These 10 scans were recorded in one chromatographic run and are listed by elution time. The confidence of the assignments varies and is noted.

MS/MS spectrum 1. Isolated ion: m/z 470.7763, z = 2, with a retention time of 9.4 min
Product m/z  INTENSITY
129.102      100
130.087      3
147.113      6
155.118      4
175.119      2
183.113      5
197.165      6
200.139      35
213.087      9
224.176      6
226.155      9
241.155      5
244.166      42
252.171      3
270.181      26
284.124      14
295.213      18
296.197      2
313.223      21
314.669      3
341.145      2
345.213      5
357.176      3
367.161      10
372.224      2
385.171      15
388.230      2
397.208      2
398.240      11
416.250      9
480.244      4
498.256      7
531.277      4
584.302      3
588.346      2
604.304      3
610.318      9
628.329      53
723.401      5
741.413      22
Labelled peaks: 147.113 y1 +K, 244.166 y2 +P, 584.302 b5, 129.102 y1-H2O, 130.087 y1-NH3, 226.155 y2-H2O
ID: [Carbamyl]-EVIQALPK
Match probability: 0.40
Other possibilities: AKLPPVC[Carbamidomethyl]R [0.20]
The fragments do not clearly separate these candidates.

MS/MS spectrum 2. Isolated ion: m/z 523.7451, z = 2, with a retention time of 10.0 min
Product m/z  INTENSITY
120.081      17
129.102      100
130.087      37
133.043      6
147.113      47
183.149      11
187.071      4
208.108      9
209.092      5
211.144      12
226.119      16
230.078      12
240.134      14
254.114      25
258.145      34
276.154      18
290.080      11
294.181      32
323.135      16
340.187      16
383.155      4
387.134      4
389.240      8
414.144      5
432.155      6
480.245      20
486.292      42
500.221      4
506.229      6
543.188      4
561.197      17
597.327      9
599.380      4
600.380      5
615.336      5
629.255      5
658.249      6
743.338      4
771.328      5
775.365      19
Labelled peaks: 147.113 y1 +K, 276.154 y2 +E, 389.240 y3 +L, 486.292 y4 +P, 615.336 y5 +E, 775.365 y6 +C[Carbamidomethyl], 432.155 b3 +[Formyl]-DKC[Carbamidomethyl], 561.197 b4 +E, 658.249 b5 +P, 771.328 b6 +L, 129.102 y1-H2O, 130.087 y1-NH3, 258.145 y2-H2O, 597.327 y5-H2O, 254.114 b2-H2O, 414.144 b3-H2O, 543.188 b4-H2O, 743.338 a6, 183.149 int(PL-CO), 211.144 int(PL), 290.080 int(C[Carbamidomethyl]E), 340.187 int(EPL), 387.134 int(C[Carbamidomethyl]EP), 500.221 int(C[Carbamidomethyl]EPL), 133.043 imm. C(cam)
ID: [Formyl]-DKC[Carbamidomethyl]EPLEK
Match probability: 0.90
Calculated mass: 1045.4750 Da | Error: +0.6 ppm

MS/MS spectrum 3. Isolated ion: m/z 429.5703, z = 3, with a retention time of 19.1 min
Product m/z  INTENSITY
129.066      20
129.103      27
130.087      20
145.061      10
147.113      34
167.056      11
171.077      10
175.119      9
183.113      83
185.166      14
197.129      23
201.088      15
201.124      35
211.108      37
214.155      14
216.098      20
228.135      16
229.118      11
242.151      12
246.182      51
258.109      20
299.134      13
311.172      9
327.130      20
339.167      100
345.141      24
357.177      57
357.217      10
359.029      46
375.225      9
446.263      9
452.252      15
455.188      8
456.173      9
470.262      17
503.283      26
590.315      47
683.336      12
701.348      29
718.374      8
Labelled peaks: 147.113 y1 +K, 246.182 y2 +V, 375.225 y3 +E, 446.263 y4 +A, 503.283 y5 +G, 590.315 y6 +S, 718.374 y7 +Q, 229.118 b2 +EV, 357.177 b3 +Q, 470.262 b4 +L, 129.103 y1-H2O, 130.087 y1-NH3, 357.217 y3-H2O, 701.348 y7-NH3, 211.108 b2-H2O, 339.167 b3-H2O, 452.252 b4-H2O, 201.124 a2, 129.066 int(GA), 145.061 int(SG), 201.088 int(AE), 214.155 int(QL-CO), 216.098 int(QS), 228.135 int(VQ), 242.151 int(QL), 258.109 int(GAE), 345.141 int(SGAE)
ID: EVQLVQSGAEVK
Match probability: 0.99
Calculated mass: 1285.6878 Da | Error: +1.0 ppm

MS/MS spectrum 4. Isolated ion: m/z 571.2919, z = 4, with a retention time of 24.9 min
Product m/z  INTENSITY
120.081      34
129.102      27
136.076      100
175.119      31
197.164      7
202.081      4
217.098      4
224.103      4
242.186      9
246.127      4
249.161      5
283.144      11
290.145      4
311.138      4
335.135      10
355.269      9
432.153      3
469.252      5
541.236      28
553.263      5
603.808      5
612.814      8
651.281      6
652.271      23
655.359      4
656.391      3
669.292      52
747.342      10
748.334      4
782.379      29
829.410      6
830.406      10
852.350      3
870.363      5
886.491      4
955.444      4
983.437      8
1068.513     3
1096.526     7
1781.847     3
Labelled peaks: 175.119 y1 +R, 290.145 y2 +D, 541.236 y5 +N[Ammonia-loss]GP, 669.292 y6 +Q, 782.379 y7 +L, 242.186 b2 +KL, 355.269 b3 +I, 656.391 b6 +SVD, 886.491 b8 +TE, 612.814 b11 2+ +HSN, 651.281 y6-H2O, 652.271 y6-NH3, 955.444 y17-H2O 2+, 1068.513 y19-H2O 2+, 603.808 b11-H2O 2+, 202.081 int(SN), 136.076 imm. Y
ID: KLISVDTEHSNIYLQN[Ammonia-loss]GPDR
Match probability: 0.70

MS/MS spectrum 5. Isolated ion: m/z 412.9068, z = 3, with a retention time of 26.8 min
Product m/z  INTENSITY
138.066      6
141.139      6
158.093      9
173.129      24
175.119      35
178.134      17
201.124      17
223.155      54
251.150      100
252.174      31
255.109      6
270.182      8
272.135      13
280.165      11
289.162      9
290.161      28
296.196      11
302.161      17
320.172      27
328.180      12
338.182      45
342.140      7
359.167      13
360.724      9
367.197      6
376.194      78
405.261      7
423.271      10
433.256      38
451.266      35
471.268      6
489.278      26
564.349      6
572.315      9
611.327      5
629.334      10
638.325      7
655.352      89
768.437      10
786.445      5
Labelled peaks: no assignments
ID: unassigned

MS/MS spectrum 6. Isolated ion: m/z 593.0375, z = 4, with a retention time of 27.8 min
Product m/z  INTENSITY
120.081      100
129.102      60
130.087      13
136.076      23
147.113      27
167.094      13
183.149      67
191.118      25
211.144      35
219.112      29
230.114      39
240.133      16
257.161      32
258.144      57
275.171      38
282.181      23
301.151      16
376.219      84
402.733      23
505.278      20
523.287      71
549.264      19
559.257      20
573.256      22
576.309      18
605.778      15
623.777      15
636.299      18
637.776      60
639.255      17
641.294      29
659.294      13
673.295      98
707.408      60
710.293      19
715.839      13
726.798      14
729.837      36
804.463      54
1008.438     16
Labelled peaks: 147.113 y1 +K, 275.171 y2 +Q, 376.219 y3 +T, 523.287 y4 +F, 707.408 y6 +LA, 804.463 y7 +P, 402.733 y7 2+, 301.151 b3 +KGD, 549.264 b5 +TF, 636.299 b6 +S, 726.798 b13 2+, 129.102 y1-H2O, 130.087 y1-NH3, 257.161 y2-H2O, 258.144 y2-NH3, 505.278 y4-H2O, 576.309 y5-H2O, 183.149 int(LP-CO), 191.118 int(AF-CO), 211.144 int(LP), 219.112 int(AF), 230.114 int(TQ), 282.181 int(ALP), 120.081 imm. F
ID: KGDTFSC[Carbamidomethyl]M[Oxidation]VGH[Oxidation]EALPLAFTQK
Match probability: 0.70

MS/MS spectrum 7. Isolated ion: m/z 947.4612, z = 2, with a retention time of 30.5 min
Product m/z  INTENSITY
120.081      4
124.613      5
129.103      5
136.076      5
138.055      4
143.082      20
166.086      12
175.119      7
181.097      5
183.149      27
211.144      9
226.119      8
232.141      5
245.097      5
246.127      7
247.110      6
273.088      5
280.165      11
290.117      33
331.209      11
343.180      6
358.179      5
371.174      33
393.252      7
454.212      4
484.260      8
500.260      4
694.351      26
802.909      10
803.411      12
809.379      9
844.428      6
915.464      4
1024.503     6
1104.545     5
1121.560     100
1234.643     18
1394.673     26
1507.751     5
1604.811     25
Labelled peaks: 175.119 y1 +R, 232.141 y2 +G, 331.209 y3 +V, 694.351 y6 +YAE, 809.379 y7 +D, 1024.503 y9 +SK, 1121.560 y10 +P, 1234.643 y11 +L, 1394.673 y12 +C[Carbamidomethyl], 1507.751 y13 +I, 1604.811 y14 +P, 802.909 y14 2+, 143.082 b1 +[Carbamyl]-V, 290.117 b2 +M[Oxidation], 226.119 b2-CH4SO, 915.464 prec-CH4SO 2+, 183.149 int(PI-CO), 211.144 int(PI), 245.097 int(M[Oxidation]P), 358.179 int(M[Oxidation]PI), 371.174 int(PIC[Carbamidomethyl]), 484.260 int(PIC[Carbamidomethyl]L), 136.076 imm. Y, 803.411 y14 2+ M+1
ID: [Carbamyl]-VM[Oxidation]PIC[Carbamidomethyl]LPSKDYAEVGR
Match probability: 0.85
Calculated mass: 1892.9125 Da | Error: -2.4 ppm | Source protein: Haptoglobin (HP, P00738)

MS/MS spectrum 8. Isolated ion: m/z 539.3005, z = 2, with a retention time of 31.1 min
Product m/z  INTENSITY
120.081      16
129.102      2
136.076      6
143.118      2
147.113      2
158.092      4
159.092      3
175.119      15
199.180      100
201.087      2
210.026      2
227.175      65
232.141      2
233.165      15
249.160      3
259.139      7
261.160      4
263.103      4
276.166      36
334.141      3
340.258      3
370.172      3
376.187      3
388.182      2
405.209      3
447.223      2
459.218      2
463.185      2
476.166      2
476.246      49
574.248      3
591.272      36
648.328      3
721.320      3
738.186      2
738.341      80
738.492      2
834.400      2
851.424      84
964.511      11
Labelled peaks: 175.119 y1 +R, 738.341 y6, 851.424 y7 +L, 964.511 y8 +L, 227.175 b2 +LL, 340.258 b3 +L, 158.092 y1-NH3, 721.320 y6-NH3, 834.400 y7-NH3, 199.180 a2
ID: LLLAIM[Dioxidation]ESR
Match probability: 0.45
Other possibilities: LLLALM[Dioxidation]ESR [0.45]
Leucine and isoleucine cannot be told apart here.

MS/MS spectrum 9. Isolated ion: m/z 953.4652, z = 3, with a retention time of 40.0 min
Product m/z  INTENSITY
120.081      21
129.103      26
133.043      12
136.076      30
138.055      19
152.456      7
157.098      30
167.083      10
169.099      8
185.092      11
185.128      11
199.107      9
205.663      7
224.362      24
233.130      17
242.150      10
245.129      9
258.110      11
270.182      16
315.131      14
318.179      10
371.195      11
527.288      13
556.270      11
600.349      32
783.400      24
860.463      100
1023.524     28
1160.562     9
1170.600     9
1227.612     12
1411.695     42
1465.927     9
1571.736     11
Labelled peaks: 600.349 y5, 860.463 y7 +PY, 1023.524 y8 +Y, 1170.600 y9 +F, 1227.612 y10 +G, 1411.695 y12 +PS, 1571.736 y13 +C[Carbamidomethyl], 157.098 b1 +[Carbamyl]-L, 270.182 b2 +L, 527.288 b4 +QE, 783.400 b7 +GQA, 129.103 a1, 167.083 int(PS-H2O), 185.092 int(PS), 185.128 int(AL), 242.150 int(LQ), 258.110 int(QE), 315.131 int(QEG), 371.195 int(LQE), 120.081 imm. F, 133.043 imm. C(cam), 136.076 imm. Y
ID: [Carbamyl]-LLQEGQALEYVC[Carbamidomethyl]PSGFYPYPVQTR
Match probability: 0.40

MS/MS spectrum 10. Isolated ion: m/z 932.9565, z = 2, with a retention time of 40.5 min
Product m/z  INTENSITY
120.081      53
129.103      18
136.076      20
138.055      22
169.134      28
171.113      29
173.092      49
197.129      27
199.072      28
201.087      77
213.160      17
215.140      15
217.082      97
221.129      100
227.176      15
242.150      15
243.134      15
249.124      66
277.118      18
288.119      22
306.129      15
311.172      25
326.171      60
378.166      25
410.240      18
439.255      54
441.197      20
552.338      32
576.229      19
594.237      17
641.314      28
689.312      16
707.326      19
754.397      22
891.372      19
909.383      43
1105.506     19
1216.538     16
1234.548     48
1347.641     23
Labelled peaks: 306.129 y3 +AES, 249.124 b2 +TF, 378.166 b3 +E, 594.237 b5 +SE, 707.326 b6 +L, 909.383 b8 +SD, 1105.506 b10 +PV, 1234.548 b11 +E, 1347.641 b12 +L, 217.082 y2-H2O, 288.119 y3-H2O, 576.229 b5-H2O, 689.312 b6-H2O, 891.372 b8-H2O, 1216.538 b11-H2O, 221.129 a2, 169.134 int(PV-CO), 171.113 int(VA), 173.092 int(AE-CO), 197.129 int(PV), 201.087 int(AE), 213.160 int(LV), 215.140 int(EL-CO), 227.176 int(LL), 243.134 int(EL), 277.118 int(FE), 326.171 int(PVE), 439.255 int(PVEL), 441.197 int(DPVE), 552.338 int(PVELL), 120.081 imm. F
ID: TFESELSDPVELLVAES
Match probability: 0.99
Calculated mass: 1863.8990 Da | Error: -0.3 ppm | Source protein: Alpha-1B-glycoprotein (A1BG, P04217)

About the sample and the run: Taxonomy: Homo sapiens. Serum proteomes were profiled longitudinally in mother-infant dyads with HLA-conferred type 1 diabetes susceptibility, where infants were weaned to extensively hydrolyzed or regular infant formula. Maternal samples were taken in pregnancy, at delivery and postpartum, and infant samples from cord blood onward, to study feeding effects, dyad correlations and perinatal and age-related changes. Digestion: trypsin. Setup: Q Exactive HF, HCD.